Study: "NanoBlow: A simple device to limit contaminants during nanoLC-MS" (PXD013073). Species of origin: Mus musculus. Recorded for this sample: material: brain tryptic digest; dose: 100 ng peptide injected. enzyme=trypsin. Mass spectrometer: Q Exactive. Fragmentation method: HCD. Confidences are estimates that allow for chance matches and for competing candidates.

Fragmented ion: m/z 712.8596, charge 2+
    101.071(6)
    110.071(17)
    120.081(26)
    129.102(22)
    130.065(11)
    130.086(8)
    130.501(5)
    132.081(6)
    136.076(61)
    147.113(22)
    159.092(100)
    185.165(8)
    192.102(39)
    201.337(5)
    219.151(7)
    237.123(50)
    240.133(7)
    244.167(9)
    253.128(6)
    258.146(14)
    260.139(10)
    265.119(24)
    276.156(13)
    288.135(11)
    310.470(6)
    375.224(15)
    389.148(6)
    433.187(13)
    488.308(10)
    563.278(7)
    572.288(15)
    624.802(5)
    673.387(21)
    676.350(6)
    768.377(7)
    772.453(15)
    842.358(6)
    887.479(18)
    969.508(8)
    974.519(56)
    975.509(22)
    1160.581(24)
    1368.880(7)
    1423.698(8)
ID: YTWSDVGQLVEK
P(correct): 99%
Modified residues: none; Chemical formula: C65H97N15O21; Precursor error: +4.4 ppm; Intensity explained: 70%; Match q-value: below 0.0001; Protein's organism: Mus musculus
Ion assignments:
101.071 immonium Q
129.102 y1-H2O
130.086 y1-NH3
136.076 immonium Y
147.113 y1
159.092 immonium W
237.123 a2
258.146 y2-H2O
260.139 int(TW-CO)
265.119 b2
276.156 y2
288.135 int(TW)
375.224 y3
389.148 int(WSD)
433.187 b3-H2O
488.308 y4
572.288 y10-NH3^2
673.387 y6
772.453 y7
887.479 y8
974.519 y9
1160.581 y10